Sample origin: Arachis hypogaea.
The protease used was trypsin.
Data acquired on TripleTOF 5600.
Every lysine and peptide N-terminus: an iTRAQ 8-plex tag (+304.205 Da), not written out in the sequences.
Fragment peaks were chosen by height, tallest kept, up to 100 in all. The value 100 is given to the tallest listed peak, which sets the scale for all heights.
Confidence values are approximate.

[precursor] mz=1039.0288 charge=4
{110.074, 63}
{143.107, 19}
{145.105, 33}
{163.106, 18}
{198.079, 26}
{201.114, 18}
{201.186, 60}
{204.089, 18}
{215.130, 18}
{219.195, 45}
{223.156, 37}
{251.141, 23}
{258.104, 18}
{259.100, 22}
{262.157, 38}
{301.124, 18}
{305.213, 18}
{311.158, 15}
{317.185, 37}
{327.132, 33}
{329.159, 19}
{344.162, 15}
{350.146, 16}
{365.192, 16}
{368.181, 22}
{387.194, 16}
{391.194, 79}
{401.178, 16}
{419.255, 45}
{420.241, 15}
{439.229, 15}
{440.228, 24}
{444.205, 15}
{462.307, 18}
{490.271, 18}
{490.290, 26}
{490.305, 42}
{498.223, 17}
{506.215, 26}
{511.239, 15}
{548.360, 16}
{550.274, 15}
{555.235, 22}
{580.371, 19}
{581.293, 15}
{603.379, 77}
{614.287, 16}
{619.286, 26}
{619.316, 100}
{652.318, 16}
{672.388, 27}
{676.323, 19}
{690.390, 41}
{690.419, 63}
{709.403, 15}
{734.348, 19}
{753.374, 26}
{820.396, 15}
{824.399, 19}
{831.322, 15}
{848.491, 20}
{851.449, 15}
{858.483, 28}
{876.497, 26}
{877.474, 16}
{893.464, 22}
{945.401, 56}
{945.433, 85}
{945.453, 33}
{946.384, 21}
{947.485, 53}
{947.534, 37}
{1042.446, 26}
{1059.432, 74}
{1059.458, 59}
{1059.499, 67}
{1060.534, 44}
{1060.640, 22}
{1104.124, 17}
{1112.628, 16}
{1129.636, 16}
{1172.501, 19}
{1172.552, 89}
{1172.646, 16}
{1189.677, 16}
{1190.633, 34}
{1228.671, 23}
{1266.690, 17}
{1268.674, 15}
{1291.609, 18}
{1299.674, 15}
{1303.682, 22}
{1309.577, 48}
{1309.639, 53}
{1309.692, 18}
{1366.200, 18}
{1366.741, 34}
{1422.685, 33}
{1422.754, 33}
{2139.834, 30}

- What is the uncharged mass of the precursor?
  First m/z − 1.00728, then × 4: 4152.086 Da.

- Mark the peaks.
  H immonium (110.074) | intact tag (305.213) | int(PND) (327.132) | int(HIN) (365.192) | y3 (391.194) | b1 (419.255) | int(INPN) (439.229) | a2 (462.307) | b2 (490.290) | y4 (506.215) | b3 (603.379) | y5 (619.316) | b4-H2O (672.388) | b4 (690.419) | a5 (848.491) | b5-H2O (858.483) | b5 (876.497) | y8 (945.433) | b6 (947.534) | y9-NH3 (1042.446) | y9 (1059.458) | y10 (1172.552) | b8-NH3 (1172.646) | y11-H2O (1291.609) | b9 (1303.682) | y11 (1309.639) | b18++ (1309.692) | y12 (1422.685) | b20++ (1422.754)

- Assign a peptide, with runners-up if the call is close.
  1) NALSWALENLADKGDTFYIIHINPNDLDESR	high

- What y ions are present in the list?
  y3, y4, y5, y8, y9, y10, y11 and y12.

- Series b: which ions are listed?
  b1, b2, b3, b4, b5, b6, b9, b18 and b20.

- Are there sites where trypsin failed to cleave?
  The enzyme failed to cut after K13, giving a count of 1.